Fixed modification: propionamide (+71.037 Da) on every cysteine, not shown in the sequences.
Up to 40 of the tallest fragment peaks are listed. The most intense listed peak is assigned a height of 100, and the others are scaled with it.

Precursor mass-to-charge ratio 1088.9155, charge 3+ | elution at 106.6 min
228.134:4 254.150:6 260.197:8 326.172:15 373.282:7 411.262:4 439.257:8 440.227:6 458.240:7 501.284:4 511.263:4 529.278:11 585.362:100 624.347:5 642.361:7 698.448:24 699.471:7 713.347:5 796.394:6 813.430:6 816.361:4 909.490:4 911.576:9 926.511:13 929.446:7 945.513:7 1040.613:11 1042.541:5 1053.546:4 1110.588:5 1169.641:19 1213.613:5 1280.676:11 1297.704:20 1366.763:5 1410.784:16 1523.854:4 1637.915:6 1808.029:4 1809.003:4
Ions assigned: y2 260.197, y3 373.282, y5 585.362, y6 698.448, y10 1169.641, y11 1297.704, y12 1410.784, y14 1637.915, y16 1808.029, b4 458.240, b5 529.278, b6 642.361, b8 813.430, b9 926.511, y11-NH3 1280.676, b3-H2O 254.150, b4-H2O 440.227, b5-H2O 511.263, b6-H2O 624.347, b8-NH3 796.394, b9-NH3 909.490, b11-NH3 1053.546, a5 501.284, NI internal 228.134, IPD internal 326.172, IPDI internal 439.257
Likeliest peptide: ASLWALGNIGSSNWGLNLLQEENVIPDILK (prob. 99%)
Modifications: none | Calculated mass: 3263.7190 Da | Error: +1.7 ppm | Backbone bonds with an ion: 14 of 29 | From protein: Rapamycin-insensitive companion of mTOR (RICTOR, Q6R327) | Residues: 925-954 | Order taken from the database: A1-W4, G7-N8, G10-W14, G15-L16, N17-L18, E21-V24, P26-D27, L29-K30

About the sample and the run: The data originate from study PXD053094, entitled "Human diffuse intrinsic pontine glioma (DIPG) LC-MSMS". The sample under study is from Homo sapiens. Conditions of this sample: material: anti-Flag immunoprecipitate from whole-cell lysate; extract: Flag affinity pull-down, SDS-PAGE gel bands. Digest: trypsin. For these measurements the instrument was Q Exactive HF and fragmentation was done by HCD.